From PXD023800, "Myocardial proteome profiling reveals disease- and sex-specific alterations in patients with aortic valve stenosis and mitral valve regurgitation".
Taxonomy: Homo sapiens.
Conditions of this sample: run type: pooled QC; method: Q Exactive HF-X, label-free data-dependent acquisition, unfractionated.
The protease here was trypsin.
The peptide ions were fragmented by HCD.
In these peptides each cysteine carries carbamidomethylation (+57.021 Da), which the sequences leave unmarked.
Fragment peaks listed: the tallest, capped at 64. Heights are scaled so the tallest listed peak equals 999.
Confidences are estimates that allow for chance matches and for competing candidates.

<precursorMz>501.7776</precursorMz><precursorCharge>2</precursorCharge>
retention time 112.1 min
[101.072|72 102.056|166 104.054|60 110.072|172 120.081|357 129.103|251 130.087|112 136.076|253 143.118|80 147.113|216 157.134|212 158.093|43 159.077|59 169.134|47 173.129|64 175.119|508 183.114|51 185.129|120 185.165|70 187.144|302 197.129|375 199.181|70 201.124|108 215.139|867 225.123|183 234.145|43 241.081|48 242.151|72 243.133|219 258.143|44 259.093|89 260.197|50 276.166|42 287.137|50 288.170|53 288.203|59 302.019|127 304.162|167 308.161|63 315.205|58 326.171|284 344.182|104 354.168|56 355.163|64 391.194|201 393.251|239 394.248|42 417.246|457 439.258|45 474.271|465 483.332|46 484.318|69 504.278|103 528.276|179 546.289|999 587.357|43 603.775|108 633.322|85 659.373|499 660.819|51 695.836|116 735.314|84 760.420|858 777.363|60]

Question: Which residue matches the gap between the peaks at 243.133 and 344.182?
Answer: The residue matching the gap of 101.049 is threonine (T), residue mass 101.048.

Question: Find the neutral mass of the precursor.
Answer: First m/z − 1.00728, then × 2: 1001.541 Da.

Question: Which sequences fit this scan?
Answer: ELTLEIER (99%)

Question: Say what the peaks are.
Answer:
m/z 102.056: a1
m/z 158.093: y1-NH3
m/z 175.119: y1
m/z 215.139: a2
m/z 225.123: b2-H2O
m/z 243.133: b2
m/z 287.137: y2-NH3
m/z 304.162: y2
m/z 326.171: b3-H2O
m/z 344.182: b3
m/z 417.246: y3
m/z 439.258: b4-H2O
m/z 528.276: y4-H2O
m/z 546.289: y4
m/z 659.373: y5
m/z 760.420: y6

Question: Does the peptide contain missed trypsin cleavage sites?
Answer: No site was missed.

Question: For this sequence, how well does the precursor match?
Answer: The theoretical m/z is 501.7769, which gives an error of +1.3 ppm.

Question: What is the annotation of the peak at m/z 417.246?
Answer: At m/z 417.246 the ion is y3, which denotes the last 3 residues (IER), charge 1+.

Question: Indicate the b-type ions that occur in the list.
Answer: b2 and b3.